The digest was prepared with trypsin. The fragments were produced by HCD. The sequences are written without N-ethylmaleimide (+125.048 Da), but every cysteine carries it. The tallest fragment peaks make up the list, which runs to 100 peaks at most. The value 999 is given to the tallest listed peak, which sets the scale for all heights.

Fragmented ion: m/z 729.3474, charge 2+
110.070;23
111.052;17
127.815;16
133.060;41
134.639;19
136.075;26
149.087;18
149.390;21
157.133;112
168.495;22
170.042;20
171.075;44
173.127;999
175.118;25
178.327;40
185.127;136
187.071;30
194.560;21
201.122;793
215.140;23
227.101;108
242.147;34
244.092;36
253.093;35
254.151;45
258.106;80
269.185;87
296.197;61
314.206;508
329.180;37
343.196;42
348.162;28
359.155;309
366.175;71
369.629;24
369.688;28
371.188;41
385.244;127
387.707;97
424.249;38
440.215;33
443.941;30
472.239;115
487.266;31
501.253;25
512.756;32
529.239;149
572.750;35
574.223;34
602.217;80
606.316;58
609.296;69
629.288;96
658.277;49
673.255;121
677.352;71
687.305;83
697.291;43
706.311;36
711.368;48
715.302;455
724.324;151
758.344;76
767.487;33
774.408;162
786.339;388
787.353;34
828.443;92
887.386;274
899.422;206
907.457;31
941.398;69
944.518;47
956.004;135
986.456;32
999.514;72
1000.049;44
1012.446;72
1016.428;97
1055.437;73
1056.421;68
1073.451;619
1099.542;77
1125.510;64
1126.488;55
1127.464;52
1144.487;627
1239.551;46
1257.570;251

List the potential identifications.
SILAGEYDHLPEN (99%)

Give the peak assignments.
  173.127 a2
  201.122 b2
  1144.487 y10
  1073.451 y9
  314.206 b3
  359.155 y3
  887.386 y7
  1257.570 y11
  724.324 y6
  529.239 int YDHL
  185.127 int LA
  385.244 b4
  472.239 y4
  157.133 int LA-28
  227.101 int PE
  1016.428 y8
  629.288 y11(2+)
  258.106 int AGE
  1099.542 b10
  1055.437 y9-18
  366.175 int DHL
  609.296 y5
  1056.421 y9-17
  296.197 b3-18
  1127.464 y10-17
  1239.551 y11-18
  371.188 int LAGE
  133.060 y1
  424.249 b5-18
  706.311 y6-18
  244.092 y2-18
  572.750 y10(2+)
  253.093 int DH
  242.147 int LAG
  986.456 b9
  187.071 int GE
  136.075 Y immonium
  110.070 H immonium

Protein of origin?
ATP synthase subunit beta (RHTO0S_15e02234g, A0A061BL56, Rhodotorula toruloides), residues 501 to 513; the same sequence is also encoded elsewhere (other genes: 1).

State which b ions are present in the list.
b2, b3, b4, b9 and b10.

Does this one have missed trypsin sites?
None.